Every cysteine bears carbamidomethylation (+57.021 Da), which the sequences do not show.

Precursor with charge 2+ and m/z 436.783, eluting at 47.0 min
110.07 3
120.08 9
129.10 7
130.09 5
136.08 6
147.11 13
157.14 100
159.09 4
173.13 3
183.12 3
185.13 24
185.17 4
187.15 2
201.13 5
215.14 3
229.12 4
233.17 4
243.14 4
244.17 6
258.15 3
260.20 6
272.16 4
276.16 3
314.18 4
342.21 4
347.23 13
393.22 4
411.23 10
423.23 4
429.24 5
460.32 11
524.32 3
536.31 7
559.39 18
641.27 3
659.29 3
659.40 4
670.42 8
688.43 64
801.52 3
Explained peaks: 147.11 [y1 +K] | 260.20 [y2 +I] | 347.23 [y3 +S] | 460.32 [y4 +L] | 559.39 [y5 +V] | 688.43 [y6 +E] | 801.52 [y7 +I] | 185.13 [b2 +AI] | 314.18 [b3 +E] | 129.10 [y1-H2O] | 130.09 [y1-NH3] | 670.42 [y6-H2O] | 157.14 [a2] | 173.13 [int LS-CO] | 183.12 [int LS-H2O] | 201.13 [int LS] | 215.14 [int IE-CO] | 229.12 [int EV] | 243.14 [int IE] | 342.21 [int IEV] | 429.24 [int EVLS]
Putative peptide: AIEVLSIK
Assignment confidence: 99%
Competing matches: nothing close
Mods: none
Calculated monoisotopic mass: 871.5379 Da
Matched intensity: 78%
Bond coverage: 7 of 7
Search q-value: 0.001
Protein: DNA polymerase I (polA, A0AAW9K2K1)
Protein positions: 462-469
Protein's organism: Carnobacterium maltaromaticum
Observed mass: 871.551 Da

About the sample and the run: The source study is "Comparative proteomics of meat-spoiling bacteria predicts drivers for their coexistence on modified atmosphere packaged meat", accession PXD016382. Recorded for this sample: material: bacterial cells; medium: meat simulation medium; time: exponential growth phase. Protease: trypsin. How were the spectra acquired? On Q Exactive HF-X, using HCD.